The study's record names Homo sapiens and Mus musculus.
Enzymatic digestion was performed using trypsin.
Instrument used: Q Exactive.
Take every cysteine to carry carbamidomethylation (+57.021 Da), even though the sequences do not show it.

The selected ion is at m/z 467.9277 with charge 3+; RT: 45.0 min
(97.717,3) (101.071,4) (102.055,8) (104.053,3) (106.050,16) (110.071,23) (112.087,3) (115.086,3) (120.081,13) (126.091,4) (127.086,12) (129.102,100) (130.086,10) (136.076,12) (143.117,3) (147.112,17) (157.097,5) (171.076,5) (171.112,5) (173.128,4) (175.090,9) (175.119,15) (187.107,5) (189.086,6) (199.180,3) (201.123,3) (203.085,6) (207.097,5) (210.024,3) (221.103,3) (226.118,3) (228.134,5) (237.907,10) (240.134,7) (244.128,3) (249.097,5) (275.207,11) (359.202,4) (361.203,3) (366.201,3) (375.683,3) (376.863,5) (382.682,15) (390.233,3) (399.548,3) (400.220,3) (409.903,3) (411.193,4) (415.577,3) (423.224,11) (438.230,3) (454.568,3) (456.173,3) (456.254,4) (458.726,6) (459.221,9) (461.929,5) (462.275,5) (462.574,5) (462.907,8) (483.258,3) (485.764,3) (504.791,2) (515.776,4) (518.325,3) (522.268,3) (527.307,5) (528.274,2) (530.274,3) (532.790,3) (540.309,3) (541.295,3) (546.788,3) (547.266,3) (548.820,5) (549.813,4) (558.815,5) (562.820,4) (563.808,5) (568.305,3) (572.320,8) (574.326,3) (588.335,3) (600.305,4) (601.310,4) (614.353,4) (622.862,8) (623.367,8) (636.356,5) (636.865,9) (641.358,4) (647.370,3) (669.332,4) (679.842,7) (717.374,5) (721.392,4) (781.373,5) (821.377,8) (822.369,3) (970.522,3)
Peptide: KEAAQKVGAVAAATS - probable, 90%
Formula: C59H104N18O21
Calculated monoisotopic mass: 1400.7623 Da
Precursor mass error: -0.8 ppm
Intensity explained: 11%
Bond coverage: 6 of 14
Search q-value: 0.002
Protein match: Polyadenylate-binding protein 4 (PABPC4, Q13310)
Organism: Homo sapiens
Stretches of unproven order: K1-A4, K6-A11
What each peak is:
* 101.071 = imm Q
* 102.055 = imm E
* 106.050 = y1
* 189.086 = y2-H2O
* 207.097 = y2
* 240.134 = b2-H2O
* 400.220 = b4
* 461.929 = precursor-H2O^3
* 527.307 = b11^2
* 528.274 = b5
* 562.820 = b12^2
* 563.808 = y13-H2O^2